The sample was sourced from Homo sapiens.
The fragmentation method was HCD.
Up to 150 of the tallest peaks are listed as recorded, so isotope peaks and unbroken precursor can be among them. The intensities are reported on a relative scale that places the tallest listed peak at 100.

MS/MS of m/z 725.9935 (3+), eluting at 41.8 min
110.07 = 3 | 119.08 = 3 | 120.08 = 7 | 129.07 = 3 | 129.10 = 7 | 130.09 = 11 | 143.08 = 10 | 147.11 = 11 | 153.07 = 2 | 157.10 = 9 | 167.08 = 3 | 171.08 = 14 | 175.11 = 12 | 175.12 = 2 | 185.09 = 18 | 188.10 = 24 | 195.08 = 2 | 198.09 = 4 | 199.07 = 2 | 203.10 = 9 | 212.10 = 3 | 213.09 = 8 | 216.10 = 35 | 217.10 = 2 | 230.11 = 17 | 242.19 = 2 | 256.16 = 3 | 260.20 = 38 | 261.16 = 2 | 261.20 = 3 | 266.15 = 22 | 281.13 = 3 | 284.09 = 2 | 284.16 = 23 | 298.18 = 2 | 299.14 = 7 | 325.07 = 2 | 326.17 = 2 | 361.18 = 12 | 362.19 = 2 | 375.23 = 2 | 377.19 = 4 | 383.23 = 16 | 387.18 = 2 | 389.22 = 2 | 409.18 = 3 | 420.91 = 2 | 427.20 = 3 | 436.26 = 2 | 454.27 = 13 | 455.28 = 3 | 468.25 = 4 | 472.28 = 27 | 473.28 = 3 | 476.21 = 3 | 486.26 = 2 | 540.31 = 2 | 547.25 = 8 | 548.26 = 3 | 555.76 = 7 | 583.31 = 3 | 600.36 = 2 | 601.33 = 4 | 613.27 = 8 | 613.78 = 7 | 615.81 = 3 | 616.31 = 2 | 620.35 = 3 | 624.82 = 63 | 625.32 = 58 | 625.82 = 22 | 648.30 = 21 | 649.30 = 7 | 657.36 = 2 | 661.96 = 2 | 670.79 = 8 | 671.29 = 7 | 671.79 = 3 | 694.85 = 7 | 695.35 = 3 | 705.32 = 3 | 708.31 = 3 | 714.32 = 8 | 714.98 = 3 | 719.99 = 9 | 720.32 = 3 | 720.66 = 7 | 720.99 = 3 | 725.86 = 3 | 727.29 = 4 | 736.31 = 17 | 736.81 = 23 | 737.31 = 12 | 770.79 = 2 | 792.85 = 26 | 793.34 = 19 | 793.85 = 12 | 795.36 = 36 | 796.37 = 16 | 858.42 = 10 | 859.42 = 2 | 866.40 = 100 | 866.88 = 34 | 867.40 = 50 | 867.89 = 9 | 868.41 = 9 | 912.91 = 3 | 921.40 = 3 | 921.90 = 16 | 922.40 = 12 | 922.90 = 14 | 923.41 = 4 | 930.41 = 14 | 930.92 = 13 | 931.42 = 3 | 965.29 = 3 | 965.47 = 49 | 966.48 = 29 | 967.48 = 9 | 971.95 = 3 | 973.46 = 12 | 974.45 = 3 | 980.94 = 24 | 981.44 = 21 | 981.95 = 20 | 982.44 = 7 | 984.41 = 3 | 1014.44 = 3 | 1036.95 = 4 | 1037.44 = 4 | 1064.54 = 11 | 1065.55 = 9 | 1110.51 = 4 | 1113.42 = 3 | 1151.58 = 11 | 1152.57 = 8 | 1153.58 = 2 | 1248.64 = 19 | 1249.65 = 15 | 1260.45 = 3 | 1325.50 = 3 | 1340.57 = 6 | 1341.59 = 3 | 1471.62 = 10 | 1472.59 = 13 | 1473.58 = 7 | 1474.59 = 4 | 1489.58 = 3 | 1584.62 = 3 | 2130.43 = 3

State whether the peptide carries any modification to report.
No.

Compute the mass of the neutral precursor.
2174.959 Da, obtained as 3 × (m/z − 1.00728).

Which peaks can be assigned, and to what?
147.11 is y1 +K, 260.20 is y2 +L, 375.23 is y3 +D, 472.28 is y4 +P, 601.33 is y5 +E, 858.42 is y7 +QE, 973.46 is y8 +D, 1110.51 is y9 +H, 555.76 is y9²⁺, 613.27 is y10²⁺ +D, 1340.57 is y11 +D, 670.79 is y11²⁺, 1471.62 is y12 +M, 736.31 is y12²⁺, 792.85 is y13²⁺ +L, 866.40 is y14²⁺ +F, 930.41 is y15²⁺ +Q, 980.94 is y16²⁺ +T, 216.10 is b2 +NT, 129.10 is y1-H2O, 130.09 is y1-NH3, 242.19 is y2-H2O, 454.27 is y4-H2O, 583.31 is y5-H2O, 547.25 is y9-NH3²⁺, 921.40 is y15-H2O²⁺, 921.90 is y15-NH3²⁺, 971.95 is y16-H2O²⁺, 198.09 is b2-H2O, 199.07 is b2-NH3, 299.14 is b3-H2O, 427.20 is b4-H2O, 188.10 is a2, 719.99 is parent-H2O³⁺, 175.11 is TT-CO internal, 185.09 is PD-CO internal, 203.10 is TT internal, 212.10 is TQ-H2O internal, 213.09 is PD internal, 230.11 is TQ internal, 261.16 is FL internal, 326.17 is PDL internal, 377.19 is TQF internal, 389.22 is QFL internal, 110.07 is immonium H, 120.08 is immonium F, 261.20 is y2+i, 455.28 is y4-H2O+i, 473.28 is y4+i, 613.78 is y10²⁺+i, 671.29 is y11²⁺+i, 671.79 is y11²⁺+2i, 720.32 is parent-H2O³⁺+i, 720.66 is parent-H2O³⁺+2i, 720.99 is parent-H2O³⁺+3i, 736.81 is y12²⁺+i, 737.31 is y12²⁺+2i, 859.42 is y7+i, 922.40 is y15-NH3²⁺+i, 922.90 is y15-NH3²⁺+2i, 923.41 is y15-NH3²⁺+3i, 930.92 is y15²⁺+i, 931.42 is y15²⁺+2i, 974.45 is y8+i, 981.44 is y16²⁺+i, 981.95 is y16²⁺+2i, 982.44 is y16²⁺+3i, 1341.59 is y11+i

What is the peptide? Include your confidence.
NTTQFLMDDHDQEEPDLK
Reliability: 0.99

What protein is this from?
Protein HEXIM1 (HEXIM1, O94992), residues 204 to 221.

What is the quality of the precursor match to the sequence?
From the calculated m/z, 725.9882, an error of +7.4 ppm follows.